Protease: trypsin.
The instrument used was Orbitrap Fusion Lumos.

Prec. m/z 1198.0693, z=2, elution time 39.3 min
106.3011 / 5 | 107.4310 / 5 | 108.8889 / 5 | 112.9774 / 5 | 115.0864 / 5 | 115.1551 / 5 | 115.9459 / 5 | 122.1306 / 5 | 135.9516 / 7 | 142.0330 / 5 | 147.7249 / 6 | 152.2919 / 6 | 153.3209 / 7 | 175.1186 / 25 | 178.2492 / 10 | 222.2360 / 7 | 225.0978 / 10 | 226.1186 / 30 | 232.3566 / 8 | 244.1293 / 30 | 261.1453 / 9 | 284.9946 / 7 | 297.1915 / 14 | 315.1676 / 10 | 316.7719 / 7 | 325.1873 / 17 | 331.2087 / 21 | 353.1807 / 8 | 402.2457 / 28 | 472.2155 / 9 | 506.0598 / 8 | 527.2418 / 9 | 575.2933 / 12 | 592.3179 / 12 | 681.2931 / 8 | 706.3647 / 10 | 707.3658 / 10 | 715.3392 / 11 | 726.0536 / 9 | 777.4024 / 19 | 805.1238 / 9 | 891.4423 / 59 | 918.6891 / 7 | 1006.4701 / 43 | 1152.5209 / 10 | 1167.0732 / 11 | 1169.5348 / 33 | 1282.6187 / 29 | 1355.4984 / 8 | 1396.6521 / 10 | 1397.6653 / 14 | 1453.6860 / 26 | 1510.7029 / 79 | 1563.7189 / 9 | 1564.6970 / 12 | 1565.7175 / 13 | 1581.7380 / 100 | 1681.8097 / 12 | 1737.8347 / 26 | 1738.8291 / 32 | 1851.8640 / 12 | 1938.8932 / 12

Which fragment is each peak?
[(175.12, "y1"), (331.21, "y3"), (402.25, "y4"), (592.32, "y5"), (706.36, "y6"), (777.40, "y7"), (891.44, "y8"), (1006.47, "y9"), (1169.53, "y10"), (1282.62, "y11"), (1396.65, "y12"), (1453.69, "y13"), (1510.70, "y14"), (1581.74, "y15"), (1737.83, "y17"), (1851.86, "y18"), (1938.89, "y19"), (244.13, "b3"), (715.34, "b8"), (575.29, "y5-NH3"), (1563.72, "y15-H2O"), (1564.70, "y15-NH3"), (226.12, "b3-H2O"), (325.19, "b4-H2O"), (527.24, "b6-NH3"), (115.09, "a2"), (315.17, "TVN internal"), (1397.67, "y12 iso1"), (1738.83, "y17 iso1")]

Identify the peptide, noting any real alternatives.
AATVNSNGVAGGNLYDNANW(kyn)AGVR (0.90)

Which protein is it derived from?
RagB/SusD family nutrient uptake outer membrane protein (CTM46_03475, A0A2D3LMG8), residues 320 to 343 (other genes whose proteins hold it: 6).

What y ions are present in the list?
y1, y3, y4, y5, y6, y7, y8, y9, y10, y11, y12, y13, y14, y15, y17, y18 and y19.

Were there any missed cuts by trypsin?
No missed sites.